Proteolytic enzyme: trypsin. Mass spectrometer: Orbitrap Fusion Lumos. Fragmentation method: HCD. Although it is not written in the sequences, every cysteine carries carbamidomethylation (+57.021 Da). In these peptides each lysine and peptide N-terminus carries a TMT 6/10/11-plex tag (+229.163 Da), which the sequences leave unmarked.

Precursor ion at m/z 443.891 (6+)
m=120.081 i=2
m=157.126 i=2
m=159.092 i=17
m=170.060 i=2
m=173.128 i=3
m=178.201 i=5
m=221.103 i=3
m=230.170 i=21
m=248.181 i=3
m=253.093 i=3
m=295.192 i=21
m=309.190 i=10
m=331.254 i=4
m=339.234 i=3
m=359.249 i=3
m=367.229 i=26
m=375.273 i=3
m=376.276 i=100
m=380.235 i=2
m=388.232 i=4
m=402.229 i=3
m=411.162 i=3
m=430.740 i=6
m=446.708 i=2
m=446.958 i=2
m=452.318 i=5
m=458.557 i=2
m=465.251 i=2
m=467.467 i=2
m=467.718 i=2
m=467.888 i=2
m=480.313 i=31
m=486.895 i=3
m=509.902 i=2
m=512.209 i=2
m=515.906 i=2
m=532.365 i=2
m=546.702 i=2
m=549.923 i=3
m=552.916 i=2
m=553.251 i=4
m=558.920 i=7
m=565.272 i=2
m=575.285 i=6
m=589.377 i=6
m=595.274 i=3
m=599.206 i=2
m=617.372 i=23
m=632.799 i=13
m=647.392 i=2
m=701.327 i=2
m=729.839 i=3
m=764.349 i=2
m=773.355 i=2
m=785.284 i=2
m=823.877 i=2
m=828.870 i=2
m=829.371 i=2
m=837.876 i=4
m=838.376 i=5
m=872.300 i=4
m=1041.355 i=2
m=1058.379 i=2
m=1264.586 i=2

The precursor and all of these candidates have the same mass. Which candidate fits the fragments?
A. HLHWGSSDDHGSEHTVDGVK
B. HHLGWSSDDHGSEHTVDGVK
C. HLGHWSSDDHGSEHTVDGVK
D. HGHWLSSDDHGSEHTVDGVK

A, i.e. HLHWGSSDDHGSEHTVDGVK. b and y ions matched in the spectrum: 20 for A, 18 for B, 17 for C and 16 for D.

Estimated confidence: 99%
Peak labels: 159.092 is imm W; 230.170 is tag ion; 253.093 is int. DH; 309.190 is b3²⁺; 339.234 is a1; 359.249 is y1-NH3; 367.229 is b1; 376.276 is y1; 402.229 is b4²⁺; 411.162 is int. HGSE; 430.740 is b5²⁺; 452.318 is a2; 465.251 is b6-H2O²⁺; 467.888 is b10³⁺; 480.313 is b2; 486.895 is b11³⁺; 515.906 is b12³⁺; 532.365 is y3; 558.920 is b13³⁺; 575.285 is b8²⁺; 589.377 is a3; 617.372 is b3; 632.799 is b9²⁺; 647.392 is y4; 701.327 is b10²⁺; 729.839 is b11²⁺; 764.349 is b12-H2O²⁺; 773.355 is b12²⁺; 828.870 is b13-H2O²⁺; 829.371 is b13-H2O²⁺ isotope; 837.876 is b13²⁺; 838.376 is b13²⁺ isotope; 1264.586 is b9